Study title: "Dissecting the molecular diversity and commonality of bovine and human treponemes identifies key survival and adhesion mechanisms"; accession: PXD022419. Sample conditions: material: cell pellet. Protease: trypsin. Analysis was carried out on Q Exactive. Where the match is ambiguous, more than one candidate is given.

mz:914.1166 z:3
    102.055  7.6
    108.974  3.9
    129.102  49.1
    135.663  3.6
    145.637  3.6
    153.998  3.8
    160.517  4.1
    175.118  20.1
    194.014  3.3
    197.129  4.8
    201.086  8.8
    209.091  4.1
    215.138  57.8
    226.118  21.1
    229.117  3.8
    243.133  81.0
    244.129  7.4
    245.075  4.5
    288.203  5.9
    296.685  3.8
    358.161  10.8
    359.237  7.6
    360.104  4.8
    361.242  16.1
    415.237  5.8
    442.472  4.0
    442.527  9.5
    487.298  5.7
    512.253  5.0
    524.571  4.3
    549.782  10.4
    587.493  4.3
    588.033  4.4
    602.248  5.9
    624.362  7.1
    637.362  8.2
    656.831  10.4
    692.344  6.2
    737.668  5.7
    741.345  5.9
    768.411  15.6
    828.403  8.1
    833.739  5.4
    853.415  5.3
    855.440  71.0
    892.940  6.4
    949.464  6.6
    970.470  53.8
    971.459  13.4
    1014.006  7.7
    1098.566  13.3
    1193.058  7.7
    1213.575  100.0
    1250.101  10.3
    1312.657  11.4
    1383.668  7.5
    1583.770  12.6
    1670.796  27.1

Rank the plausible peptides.
LELDEDKNLSAEAVDKDSGSHQALR (99%)

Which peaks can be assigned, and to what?
- imm(E), 102.055
- y1, 175.118
- AE internal, 201.086
- a2, 215.138
- LD internal, 229.117
- b2, 243.133
- DK internal, 244.129
- DE internal, 245.075
- y2, 288.203
- ELD internal, 358.161
- y3, 359.237
- DED internal, 360.104
- y4, 487.298
- y10++, 549.782
- y5, 624.362
- y12++, 656.831
- y13++, 692.344
- y7, 768.411
- y8, 855.440
- y18++, 949.464
- y9, 970.470
- y10, 1098.566
- y22++, 1193.058
- y11, 1213.575
- y12, 1312.657
- y15, 1583.770
- y16, 1670.796

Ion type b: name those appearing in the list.
b2.

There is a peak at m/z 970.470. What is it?
The ion observed at m/z 970.470 is y9. It represents the last 9 residues (DSGSHQALR), charge 1+.

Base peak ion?
That peak, m/z 1213.575, is y11: the last 11 residues (DKDSGSHQALR), charge 1+.